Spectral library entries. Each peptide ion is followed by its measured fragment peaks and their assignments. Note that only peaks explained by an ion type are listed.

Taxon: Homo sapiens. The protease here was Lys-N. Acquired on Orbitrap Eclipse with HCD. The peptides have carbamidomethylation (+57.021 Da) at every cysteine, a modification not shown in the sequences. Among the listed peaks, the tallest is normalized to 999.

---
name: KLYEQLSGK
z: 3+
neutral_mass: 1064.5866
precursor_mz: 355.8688
Mz: [129.1021, 130.0861, 136.0755, 146.0869, 147.1126, 186.1236, 187.1075, 204.1338, 224.1757, 225.1576, 242.1858, 273.1529, 291.1656, 293.1130, 377.2555, 387.2394, 388.2249, 404.2502, 405.2503, 421.1698, 506.2980, 515.2808, 516.2792, 534.2907, 645.3272, 662.3511]
i: [999, 235, 391, 38, 348, 128, 41, 449, 71, 41, 101, 39, 949, 61, 46, 113, 51, 225, 230, 37, 65, 150, 181, 126, 75, 92]
label: ["y1-H2O", "y1-NH3", "imm(Y)", "y3²⁺", "y1", "y2-H2O", "y2-NH3", "y2", "b2-H2O", "b2-NH3", "b2", "y3-H2O", "y3", "int YE", "a3", "b3-H2O", "b6²⁺", "y4", "b3", "int YEQ", "a4", "y5-NH3", "b4-H2O", "b4", "b5-NH3", "b5"]
Chance of being right: 99%

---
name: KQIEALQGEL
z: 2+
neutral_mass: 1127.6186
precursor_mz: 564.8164
Mz: [132.1016, 240.1338, 243.1341, 313.1845, 370.2436, 428.2106, 434.7495, 442.2280, 499.2942, 552.3121, 556.3072, 570.3235, 683.4073, 811.4570, 868.4843, 997.5345]
i: [788, 158, 412, 108, 169, 191, 187, 157, 171, 130, 148, 779, 999, 289, 451, 264]
label: ["y1", "b2-NH3", "y2-H2O", "int ALQ", "b3", "y4-H2O", "b8²⁺", "int QIEA", "b4", "b5-H2O", "precursor-NH3²⁺", "b5", "b6", "b7", "b8", "b9"]
Chance of being right: 99%

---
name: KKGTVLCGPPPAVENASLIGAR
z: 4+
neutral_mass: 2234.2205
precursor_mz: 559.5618
Mz: [129.1021, 133.0430, 155.0819, 158.0920, 173.1284, 175.1190, 201.1234, 244.0919, 286.1502, 303.1768, 416.2613, 471.2606, 529.3458, 590.3317, 603.8350, 616.3776, 638.8598, 653.3701, 687.4166, 696.3922, 696.8983, 717.8951, 774.9165, 801.4499, 844.4713]
i: [777, 93, 96, 82, 124, 210, 100, 116, 89, 610, 999, 86, 490, 168, 600, 751, 106, 471, 198, 94, 109, 446, 236, 310, 138]
label: ["b2²⁺", "imm(C(cam))", "int GP", "y1-NH3", "int TV-CO", "y1", "int TV", "int EN", "y3-NH3", "y3", "y4", "b9²⁺", "y5", "y12-H2O²⁺", "b12²⁺", "y6", "y13-H2O²⁺", "b13²⁺", "y7", "y14²⁺", "y14²⁺+i", "b14²⁺", "b15²⁺", "y8", "b8"]
Chance of being right: 99%